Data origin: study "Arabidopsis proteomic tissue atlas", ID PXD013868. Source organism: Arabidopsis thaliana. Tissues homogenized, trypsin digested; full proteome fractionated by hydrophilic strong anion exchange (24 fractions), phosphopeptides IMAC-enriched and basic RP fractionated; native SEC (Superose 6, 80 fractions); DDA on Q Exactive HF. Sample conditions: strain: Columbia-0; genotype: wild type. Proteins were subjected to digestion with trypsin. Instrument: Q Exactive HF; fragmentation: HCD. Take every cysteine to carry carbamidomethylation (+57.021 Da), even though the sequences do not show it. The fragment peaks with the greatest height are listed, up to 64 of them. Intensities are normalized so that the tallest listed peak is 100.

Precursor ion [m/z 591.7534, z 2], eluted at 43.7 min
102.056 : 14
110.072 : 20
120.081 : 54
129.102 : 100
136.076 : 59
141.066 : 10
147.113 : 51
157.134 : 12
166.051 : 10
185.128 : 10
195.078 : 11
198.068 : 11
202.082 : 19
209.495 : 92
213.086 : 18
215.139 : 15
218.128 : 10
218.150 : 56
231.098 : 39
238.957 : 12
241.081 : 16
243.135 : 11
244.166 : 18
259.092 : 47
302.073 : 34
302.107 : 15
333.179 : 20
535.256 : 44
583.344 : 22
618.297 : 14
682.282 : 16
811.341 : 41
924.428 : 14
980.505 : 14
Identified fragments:
  102.06 a1+
  129.10 y1-H2O+
  147.11 y1+
  218.15 y2+
  231.10 a2+
  241.08 b2-H2O+
  259.09 b2+
  333.18 y3+
  535.26 y5+
  618.30 y6-CH4SO+
  682.28 y6+
  811.34 y7+
  924.43 y8+
Peptide: EEIEM(ox)AMDAK
Chance of being right: 98%
Modified residues: oxidation on M5
Chemical formula: C47H79N11O20S2
Calculated monoisotopic mass: 1181.4944 Da
Intensity explained: 50%
Measured neutral mass: 1181.492 Da